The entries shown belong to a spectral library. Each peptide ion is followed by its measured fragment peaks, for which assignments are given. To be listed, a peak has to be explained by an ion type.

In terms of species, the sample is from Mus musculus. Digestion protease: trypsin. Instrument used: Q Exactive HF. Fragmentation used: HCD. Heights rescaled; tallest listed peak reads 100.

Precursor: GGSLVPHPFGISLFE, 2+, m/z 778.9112
(120.081 m/z, 100) <immonium F>
(130.050 m/z, 4) <y1-H2O>
(148.061 m/z, 13) <y1>
(202.082 m/z, 5) <b3>
(277.118 m/z, 4) <y2-H2O>
(287.173 m/z, 6) <a4>
(295.129 m/z, 35) <y2>
(297.156 m/z, 8) <b4-H2O>
(302.151 m/z, 4) <int. PFG>
(315.166 m/z, 12) <b4>
(386.238 m/z, 5) <a5>
(414.236 m/z, 4) <b5>
(415.235 m/z, 4) <int. PFGI>
(648.345 m/z, 6) <b7>
(649.351 m/z, 8) <int. PHPFGI>
(1131.600 m/z, 5) <b12-H2O>
(1143.589 m/z, 4) <y10>
(1149.596 m/z, 4) <b12>
(1262.693 m/z, 4) <b13>
Certainty: 0.99

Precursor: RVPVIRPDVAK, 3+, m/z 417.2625
(120.081 m/z, 36) <b2-NH3++>
(129.102 m/z, 57) <y1-H2O>
(130.087 m/z, 31) <y1-NH3>
(147.113 m/z, 23) <y1>
(159.113 m/z, 4) <y3++>
(201.123 m/z, 6) <y2-NH3>
(218.149 m/z, 7) <y2>
(256.177 m/z, 6) <b2>
(361.244 m/z, 6) <b6++>
(432.246 m/z, 4) <y4>
(452.298 m/z, 4) <b4>
(458.774 m/z, 4) <b8-NH3++>
(467.285 m/z, 100) <b8++>
(516.821 m/z, 12) <b9++>
(538.340 m/z, 9) <y10-H2O++>
(552.337 m/z, 12) <b10++>
Certainty: 0.99